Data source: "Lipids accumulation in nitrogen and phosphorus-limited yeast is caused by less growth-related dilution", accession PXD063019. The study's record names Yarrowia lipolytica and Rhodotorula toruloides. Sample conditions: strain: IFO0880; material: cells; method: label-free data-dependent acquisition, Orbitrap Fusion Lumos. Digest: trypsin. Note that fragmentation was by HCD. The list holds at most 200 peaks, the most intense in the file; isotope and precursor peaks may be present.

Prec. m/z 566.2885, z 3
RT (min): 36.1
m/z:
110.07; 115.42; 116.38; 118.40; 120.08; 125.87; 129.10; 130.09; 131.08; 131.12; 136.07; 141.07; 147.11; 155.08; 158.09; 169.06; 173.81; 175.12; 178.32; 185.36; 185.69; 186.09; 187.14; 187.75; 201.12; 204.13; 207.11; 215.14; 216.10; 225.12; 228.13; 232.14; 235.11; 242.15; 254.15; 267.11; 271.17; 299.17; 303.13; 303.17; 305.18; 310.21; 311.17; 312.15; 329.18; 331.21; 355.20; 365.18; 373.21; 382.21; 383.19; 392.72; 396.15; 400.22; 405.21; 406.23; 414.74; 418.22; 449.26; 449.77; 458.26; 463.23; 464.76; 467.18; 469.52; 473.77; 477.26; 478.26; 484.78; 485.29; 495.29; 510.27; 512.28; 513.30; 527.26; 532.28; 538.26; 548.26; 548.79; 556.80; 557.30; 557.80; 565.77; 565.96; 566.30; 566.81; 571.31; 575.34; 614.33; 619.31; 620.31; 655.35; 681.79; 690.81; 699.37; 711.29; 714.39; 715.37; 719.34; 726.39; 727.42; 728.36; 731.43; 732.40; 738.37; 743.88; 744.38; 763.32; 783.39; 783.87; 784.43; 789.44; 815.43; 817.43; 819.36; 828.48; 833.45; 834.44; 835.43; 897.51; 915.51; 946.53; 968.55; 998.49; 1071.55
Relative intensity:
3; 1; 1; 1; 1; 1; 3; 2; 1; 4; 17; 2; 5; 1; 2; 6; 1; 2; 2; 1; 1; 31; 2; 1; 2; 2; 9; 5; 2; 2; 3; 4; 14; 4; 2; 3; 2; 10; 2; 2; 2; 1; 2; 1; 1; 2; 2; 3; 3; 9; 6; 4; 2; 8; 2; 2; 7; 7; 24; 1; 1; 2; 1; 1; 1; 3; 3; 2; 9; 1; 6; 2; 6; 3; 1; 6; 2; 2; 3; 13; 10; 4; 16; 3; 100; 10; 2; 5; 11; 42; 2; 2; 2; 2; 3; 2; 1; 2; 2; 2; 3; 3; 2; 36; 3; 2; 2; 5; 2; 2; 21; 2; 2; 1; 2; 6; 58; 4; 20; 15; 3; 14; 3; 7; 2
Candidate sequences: {"LQETVQYPVEHPEK": 0.99}
Modifications: none; Theoretical neutral mass: 1695.8468 Da; Explained intensity: 12%; Bond coverage: 8 of 13; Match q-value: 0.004; Observed mass: 1695.844 Da; Residues the ladder does not order: L1-Q2, E3-V5, V9-E10, P12-E13
Peaks accounted for: 110.07 is imm(H) | 129.10 is y1-H2O | 130.09 is y1-NH3 | 136.07 is imm(Y) | 147.11 is y1 | 225.12 is b2-NH3 | 242.15 is b2 | 355.20 is y3-H2O | 373.21 is y3 | 418.22 is y7++ | 510.27 is y4 | 571.31 is b5 | 699.37 is b6 | 719.34 is y12-H2O++ | 728.36 is y12++ | 738.37 is y6 | 783.39 is y13-H2O++ | 783.87 is y13-NH3++ | 817.43 is y7-H2O | 835.43 is y7 | 998.49 is y8